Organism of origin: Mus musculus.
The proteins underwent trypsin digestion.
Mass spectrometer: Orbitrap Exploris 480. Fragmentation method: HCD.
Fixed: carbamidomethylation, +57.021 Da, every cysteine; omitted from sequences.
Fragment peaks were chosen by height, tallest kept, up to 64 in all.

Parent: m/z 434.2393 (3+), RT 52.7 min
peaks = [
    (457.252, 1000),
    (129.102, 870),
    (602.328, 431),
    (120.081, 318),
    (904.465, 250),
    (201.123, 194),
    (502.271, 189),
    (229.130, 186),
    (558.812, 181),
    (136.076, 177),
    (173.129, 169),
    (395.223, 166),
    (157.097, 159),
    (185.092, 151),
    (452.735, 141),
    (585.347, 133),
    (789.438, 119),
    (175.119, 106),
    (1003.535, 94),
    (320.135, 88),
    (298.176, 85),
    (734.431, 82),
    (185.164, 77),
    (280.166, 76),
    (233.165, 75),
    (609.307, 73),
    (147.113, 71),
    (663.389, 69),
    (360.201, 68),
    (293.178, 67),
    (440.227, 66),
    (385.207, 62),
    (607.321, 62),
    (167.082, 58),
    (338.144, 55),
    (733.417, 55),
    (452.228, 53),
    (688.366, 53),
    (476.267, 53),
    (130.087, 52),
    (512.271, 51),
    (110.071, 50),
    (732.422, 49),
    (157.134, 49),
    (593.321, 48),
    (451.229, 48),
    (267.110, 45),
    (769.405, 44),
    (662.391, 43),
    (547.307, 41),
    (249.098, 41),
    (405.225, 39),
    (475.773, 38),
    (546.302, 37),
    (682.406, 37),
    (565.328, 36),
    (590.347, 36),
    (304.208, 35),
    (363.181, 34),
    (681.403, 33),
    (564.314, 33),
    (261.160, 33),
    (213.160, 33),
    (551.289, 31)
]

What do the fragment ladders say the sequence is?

The precursor at m/z 434.2393 with charge 3+ has a neutral mass of 1299.696 Da.

y series, C-terminal residue first, counted from water plus a proton (19.018):
y1 175.119: +156.101 = R
y3 360.201: +185.082 = a gap that may be A + N, or G + Q (this step gives no order)
y4 457.252: +97.051 = P
y5 585.347: +128.095 = K
y6 732.422: +147.075 = F
y7 789.438: +57.016 = G
y8 904.465: +115.027 = D
y9 1003.535: +99.070 = V
Interval from the last y ion to the full peptide (MH+): 297.17 = a gap, left open

Beginning at a proton (1.007), read the b ions from the N-terminus:
b2 185.092: +184.085 = a gap that may be P + S (this step gives no order)
b3 298.176: +113.084 = L/I
b5 512.271: +214.095 = a gap that may be D + V (this step gives no order)

Putting the steps together: <184.085>LVDGFKP<185.082>R. This is not a full sequence. Leu and Ile weigh the same, so both are written L.

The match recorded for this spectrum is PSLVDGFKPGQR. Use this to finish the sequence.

184.085 = PS (calculated 184.085)
185.082 = GQ (calculated 185.080)
Its calculated mass is 1299.694 Da, and the precursor gives 1299.696.

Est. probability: 0.99
Ions assigned: 120.081 (imm. F), 157.097 (a2), 167.082 (b2-H2O), 173.129 (SL-CO internal), 175.119 (y1), 185.092 (b2), 185.164 (LV-CO internal), 201.123 (SL internal), 213.160 (LV internal), 229.130 (y4++), 280.166 (b3-H2O), 293.178 (y5++), 298.176 (b3), 360.201 (y3), 385.207 (LVDG internal), 395.223 (y7++), 440.227 (y4-NH3), 452.735 (y8++), 457.252 (y4), 502.271 (y9++), 512.271 (b5), 551.289 (b6-H2O), 558.812 (y10++), 585.347 (y5), 593.321 (y11-H2O++), 602.328 (y11++), 732.422 (y6), 789.438 (y7), 904.465 (y8), 1003.535 (y9)